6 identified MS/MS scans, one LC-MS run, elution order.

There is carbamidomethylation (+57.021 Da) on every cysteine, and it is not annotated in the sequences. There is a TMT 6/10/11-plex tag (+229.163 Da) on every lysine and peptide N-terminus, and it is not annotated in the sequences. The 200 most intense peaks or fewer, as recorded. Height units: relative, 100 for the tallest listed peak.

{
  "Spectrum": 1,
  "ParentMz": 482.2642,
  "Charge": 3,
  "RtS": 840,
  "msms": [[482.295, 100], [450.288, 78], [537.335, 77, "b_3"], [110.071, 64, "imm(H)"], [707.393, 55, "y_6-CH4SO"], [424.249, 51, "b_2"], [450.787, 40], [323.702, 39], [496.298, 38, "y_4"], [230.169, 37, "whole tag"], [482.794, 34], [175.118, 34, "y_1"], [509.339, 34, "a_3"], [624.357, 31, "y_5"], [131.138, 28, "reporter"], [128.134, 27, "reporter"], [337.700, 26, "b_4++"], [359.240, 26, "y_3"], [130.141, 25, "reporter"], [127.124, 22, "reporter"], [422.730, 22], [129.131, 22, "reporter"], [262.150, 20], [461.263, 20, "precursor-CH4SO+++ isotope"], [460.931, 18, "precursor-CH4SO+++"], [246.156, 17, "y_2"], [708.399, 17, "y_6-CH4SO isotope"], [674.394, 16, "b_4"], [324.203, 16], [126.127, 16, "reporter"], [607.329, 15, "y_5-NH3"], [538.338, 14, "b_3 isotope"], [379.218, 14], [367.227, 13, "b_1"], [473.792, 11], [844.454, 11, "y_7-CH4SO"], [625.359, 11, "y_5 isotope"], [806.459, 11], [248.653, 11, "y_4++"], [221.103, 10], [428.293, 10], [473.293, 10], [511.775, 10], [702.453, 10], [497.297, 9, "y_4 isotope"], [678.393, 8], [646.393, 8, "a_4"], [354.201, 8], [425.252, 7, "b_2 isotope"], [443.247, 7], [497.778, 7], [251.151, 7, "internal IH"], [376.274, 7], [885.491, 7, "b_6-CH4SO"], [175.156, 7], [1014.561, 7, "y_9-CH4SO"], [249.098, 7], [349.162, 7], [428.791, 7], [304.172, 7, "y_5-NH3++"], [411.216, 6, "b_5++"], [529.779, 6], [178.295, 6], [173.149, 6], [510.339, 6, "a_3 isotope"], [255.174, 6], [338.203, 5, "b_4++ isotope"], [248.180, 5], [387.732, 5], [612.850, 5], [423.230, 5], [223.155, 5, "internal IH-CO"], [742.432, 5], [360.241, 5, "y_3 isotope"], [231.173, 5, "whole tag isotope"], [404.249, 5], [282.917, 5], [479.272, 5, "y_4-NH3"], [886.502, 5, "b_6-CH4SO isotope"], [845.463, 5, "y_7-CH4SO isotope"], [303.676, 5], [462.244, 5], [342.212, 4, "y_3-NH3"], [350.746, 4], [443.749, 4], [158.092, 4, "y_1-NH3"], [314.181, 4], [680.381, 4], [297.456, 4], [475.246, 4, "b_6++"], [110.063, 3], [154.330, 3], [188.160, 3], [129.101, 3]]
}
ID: HGIHM[+15.9949]QHIAR - 99%

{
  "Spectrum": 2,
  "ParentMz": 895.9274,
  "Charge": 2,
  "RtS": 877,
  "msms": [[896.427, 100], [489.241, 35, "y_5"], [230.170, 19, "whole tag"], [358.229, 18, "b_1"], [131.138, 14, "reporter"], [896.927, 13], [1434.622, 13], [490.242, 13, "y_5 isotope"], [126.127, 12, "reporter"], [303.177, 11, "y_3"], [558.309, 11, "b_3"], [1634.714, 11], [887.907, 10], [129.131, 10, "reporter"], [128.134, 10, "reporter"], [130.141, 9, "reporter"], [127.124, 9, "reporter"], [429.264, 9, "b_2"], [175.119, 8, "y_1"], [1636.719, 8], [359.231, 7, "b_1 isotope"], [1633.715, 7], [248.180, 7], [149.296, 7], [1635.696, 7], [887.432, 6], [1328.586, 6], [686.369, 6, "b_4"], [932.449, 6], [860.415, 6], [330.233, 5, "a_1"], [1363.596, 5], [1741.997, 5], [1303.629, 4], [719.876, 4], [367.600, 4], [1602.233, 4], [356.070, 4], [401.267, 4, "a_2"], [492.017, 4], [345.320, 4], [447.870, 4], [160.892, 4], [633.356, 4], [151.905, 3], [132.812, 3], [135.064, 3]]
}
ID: QAEQSSAAGQDGEAGR - 99%

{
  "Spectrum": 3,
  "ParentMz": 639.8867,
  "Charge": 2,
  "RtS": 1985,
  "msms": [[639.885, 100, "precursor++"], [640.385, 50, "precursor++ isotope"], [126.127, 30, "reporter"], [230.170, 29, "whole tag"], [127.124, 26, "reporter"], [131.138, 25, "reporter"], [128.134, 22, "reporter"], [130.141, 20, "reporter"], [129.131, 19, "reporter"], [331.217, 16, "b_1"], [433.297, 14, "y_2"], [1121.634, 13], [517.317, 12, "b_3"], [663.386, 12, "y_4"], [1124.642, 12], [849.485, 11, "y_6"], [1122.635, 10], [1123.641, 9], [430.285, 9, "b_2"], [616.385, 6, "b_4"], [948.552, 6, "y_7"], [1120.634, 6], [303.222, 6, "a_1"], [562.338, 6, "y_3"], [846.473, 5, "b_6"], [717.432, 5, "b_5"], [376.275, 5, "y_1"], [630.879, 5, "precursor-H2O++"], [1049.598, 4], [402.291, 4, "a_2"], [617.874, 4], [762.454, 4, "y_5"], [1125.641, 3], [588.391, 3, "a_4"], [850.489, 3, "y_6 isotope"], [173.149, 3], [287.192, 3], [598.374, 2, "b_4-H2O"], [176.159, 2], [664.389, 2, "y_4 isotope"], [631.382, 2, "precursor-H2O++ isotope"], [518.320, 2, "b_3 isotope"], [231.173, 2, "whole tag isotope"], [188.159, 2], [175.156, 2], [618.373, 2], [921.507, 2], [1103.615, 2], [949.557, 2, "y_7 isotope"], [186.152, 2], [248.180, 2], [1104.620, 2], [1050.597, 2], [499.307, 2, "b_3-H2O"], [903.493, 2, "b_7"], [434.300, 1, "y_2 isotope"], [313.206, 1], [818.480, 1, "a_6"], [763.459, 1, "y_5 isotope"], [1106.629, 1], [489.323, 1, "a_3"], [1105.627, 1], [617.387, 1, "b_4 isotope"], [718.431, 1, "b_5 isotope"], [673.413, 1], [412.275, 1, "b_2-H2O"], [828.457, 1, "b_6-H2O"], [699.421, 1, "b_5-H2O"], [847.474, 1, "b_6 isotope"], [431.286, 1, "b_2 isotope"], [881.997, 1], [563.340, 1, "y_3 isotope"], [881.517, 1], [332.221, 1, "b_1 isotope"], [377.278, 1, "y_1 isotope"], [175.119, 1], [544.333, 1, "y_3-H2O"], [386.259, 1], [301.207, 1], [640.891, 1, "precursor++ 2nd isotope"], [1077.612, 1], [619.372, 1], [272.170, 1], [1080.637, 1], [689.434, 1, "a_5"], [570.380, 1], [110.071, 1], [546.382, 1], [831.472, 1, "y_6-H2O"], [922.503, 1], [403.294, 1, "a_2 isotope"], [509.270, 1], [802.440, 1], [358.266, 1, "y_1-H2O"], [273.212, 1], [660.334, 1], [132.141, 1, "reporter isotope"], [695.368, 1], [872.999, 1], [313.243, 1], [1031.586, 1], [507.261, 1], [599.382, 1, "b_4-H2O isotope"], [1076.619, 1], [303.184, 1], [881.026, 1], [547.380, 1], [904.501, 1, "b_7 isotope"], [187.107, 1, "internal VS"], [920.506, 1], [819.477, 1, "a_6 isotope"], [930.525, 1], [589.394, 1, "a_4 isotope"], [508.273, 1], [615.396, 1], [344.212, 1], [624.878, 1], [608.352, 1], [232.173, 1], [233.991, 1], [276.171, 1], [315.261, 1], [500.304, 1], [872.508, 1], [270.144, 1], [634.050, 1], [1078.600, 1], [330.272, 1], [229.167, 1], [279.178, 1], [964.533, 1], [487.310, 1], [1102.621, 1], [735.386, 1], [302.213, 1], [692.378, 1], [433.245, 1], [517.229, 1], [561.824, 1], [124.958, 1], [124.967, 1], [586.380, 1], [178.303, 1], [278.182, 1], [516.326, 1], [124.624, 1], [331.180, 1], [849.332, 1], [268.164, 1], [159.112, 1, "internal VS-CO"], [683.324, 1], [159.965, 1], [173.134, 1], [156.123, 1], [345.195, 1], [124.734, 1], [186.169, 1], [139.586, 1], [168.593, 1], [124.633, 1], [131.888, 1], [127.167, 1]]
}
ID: TVSVTEGK - 99%

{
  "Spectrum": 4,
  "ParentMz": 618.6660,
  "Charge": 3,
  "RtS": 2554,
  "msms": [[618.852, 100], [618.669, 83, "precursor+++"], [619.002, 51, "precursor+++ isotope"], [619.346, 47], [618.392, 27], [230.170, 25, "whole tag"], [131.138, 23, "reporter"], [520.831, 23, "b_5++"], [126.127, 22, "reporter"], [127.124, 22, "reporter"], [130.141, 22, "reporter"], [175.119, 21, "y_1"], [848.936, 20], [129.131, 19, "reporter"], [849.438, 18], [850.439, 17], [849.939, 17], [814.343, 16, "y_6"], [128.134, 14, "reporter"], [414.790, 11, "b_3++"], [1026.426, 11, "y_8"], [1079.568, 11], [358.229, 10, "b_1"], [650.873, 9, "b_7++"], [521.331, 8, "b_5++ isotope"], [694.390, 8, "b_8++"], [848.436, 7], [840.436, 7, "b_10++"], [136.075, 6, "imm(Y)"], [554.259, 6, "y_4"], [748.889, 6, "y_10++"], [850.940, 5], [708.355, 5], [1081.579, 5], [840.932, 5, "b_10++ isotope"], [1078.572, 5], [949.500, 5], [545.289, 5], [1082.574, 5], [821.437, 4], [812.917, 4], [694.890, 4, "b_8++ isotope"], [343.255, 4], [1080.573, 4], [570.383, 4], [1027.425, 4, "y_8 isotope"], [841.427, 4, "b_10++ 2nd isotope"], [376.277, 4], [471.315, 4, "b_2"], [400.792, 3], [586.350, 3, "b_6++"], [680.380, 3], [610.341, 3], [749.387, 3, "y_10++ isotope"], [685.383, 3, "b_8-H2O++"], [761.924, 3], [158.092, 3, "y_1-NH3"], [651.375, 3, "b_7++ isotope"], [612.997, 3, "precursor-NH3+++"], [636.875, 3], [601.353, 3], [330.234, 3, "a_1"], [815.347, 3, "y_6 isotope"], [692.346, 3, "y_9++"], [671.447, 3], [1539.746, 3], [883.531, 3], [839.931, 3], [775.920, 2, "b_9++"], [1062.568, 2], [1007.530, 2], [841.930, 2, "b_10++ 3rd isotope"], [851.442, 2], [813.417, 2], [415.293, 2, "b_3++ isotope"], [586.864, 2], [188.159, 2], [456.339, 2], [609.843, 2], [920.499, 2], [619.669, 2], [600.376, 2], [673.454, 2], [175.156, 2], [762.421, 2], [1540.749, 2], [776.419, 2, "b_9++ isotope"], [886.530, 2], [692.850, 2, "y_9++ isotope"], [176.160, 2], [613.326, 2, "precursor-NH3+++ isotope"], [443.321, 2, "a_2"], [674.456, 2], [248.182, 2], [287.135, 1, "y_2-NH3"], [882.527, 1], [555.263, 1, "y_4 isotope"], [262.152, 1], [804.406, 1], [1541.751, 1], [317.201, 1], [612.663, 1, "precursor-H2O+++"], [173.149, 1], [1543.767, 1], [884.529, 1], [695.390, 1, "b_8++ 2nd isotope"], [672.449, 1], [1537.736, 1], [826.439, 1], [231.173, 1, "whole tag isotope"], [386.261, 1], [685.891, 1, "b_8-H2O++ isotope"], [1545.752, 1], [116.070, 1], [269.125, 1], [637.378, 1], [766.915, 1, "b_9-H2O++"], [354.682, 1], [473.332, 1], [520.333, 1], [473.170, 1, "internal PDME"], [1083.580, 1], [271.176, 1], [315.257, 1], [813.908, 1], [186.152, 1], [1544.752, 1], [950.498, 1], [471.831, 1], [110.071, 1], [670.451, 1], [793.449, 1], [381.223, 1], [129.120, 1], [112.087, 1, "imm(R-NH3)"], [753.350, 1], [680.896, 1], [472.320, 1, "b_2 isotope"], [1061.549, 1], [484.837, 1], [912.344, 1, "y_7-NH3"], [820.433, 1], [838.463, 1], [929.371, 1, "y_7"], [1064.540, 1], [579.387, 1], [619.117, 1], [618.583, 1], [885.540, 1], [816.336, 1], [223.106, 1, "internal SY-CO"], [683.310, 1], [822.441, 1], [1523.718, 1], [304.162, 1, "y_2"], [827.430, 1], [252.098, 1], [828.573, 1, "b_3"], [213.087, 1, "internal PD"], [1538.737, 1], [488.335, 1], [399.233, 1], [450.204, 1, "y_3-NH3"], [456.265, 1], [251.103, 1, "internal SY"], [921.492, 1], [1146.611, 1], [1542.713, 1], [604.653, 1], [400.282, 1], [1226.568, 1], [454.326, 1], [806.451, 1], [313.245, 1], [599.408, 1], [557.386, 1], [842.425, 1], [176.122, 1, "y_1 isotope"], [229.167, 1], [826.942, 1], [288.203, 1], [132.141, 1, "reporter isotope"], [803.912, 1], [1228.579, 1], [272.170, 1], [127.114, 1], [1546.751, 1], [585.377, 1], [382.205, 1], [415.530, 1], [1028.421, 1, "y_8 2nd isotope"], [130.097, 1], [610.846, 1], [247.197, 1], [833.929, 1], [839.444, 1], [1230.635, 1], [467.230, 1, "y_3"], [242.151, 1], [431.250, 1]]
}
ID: QIKPDMESYER - 99%

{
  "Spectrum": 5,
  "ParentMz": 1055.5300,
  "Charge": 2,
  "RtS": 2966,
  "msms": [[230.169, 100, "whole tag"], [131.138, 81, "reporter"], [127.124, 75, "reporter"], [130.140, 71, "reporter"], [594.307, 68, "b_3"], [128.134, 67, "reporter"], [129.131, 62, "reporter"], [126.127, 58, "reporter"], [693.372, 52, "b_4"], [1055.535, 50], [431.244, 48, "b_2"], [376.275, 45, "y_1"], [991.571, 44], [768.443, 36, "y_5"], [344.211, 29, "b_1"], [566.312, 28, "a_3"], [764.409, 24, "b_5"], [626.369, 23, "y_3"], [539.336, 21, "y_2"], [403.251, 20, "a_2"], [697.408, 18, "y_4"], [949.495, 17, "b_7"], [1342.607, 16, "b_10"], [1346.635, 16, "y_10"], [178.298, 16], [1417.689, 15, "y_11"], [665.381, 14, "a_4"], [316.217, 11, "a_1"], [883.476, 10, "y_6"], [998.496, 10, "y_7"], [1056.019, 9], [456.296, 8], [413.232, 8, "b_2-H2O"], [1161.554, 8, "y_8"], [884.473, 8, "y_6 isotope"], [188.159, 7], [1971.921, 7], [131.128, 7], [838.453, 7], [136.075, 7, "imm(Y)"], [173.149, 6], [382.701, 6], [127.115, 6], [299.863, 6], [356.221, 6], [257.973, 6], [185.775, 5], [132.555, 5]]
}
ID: NSYVAGQYDDAASYK - 99%

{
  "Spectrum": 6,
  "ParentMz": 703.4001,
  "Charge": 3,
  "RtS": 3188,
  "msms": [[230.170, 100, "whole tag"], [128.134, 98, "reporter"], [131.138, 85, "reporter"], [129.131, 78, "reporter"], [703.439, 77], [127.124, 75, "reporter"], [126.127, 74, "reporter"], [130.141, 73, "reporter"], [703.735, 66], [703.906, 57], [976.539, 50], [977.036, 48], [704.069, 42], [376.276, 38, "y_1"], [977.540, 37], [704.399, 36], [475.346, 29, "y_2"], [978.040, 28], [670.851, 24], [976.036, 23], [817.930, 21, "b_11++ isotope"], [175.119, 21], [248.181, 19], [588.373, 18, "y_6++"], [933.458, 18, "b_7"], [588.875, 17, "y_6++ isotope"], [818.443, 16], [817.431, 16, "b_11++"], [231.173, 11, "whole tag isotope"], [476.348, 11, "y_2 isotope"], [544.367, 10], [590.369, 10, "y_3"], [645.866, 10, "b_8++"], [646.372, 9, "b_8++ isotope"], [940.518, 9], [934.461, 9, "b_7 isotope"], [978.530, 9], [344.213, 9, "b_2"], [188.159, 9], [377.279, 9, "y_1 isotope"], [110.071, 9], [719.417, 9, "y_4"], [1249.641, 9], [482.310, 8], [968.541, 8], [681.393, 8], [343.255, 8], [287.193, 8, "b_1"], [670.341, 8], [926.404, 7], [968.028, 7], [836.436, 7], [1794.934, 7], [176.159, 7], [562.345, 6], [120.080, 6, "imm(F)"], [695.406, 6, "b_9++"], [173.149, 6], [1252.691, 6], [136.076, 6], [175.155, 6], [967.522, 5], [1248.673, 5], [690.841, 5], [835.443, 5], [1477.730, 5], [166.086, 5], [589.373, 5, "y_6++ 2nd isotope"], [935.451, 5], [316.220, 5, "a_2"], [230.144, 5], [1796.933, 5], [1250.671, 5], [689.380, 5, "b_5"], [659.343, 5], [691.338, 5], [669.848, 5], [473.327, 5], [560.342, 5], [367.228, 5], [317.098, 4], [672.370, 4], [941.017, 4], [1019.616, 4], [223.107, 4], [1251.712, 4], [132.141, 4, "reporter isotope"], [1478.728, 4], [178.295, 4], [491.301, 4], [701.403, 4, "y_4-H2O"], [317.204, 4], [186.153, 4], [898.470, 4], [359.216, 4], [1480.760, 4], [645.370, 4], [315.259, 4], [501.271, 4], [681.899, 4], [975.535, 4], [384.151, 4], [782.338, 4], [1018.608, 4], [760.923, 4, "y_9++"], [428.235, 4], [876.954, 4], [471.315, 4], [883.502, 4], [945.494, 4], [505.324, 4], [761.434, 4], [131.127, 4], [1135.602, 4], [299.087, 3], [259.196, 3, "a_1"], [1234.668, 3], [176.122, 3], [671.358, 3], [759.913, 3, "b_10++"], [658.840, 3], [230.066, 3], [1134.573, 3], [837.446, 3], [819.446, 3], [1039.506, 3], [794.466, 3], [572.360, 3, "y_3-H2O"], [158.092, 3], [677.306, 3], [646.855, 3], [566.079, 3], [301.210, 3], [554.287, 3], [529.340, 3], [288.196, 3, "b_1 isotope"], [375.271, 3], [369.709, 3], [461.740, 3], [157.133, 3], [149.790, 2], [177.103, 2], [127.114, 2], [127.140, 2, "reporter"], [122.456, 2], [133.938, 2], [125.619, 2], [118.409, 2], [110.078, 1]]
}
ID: GGPFTEDKVEDVK - 99%

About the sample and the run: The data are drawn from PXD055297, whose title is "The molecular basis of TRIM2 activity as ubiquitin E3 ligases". The study's record names Homo sapiens and Mus musculus. Conditions of this sample: method: TMT isobaric labelling, high pH reversed-phase fractionation, nanoLC-MS/MS DDA; fraction: fraction 11. Proteins were subjected to digestion with trypsin. Peptides were fragmented with HCD.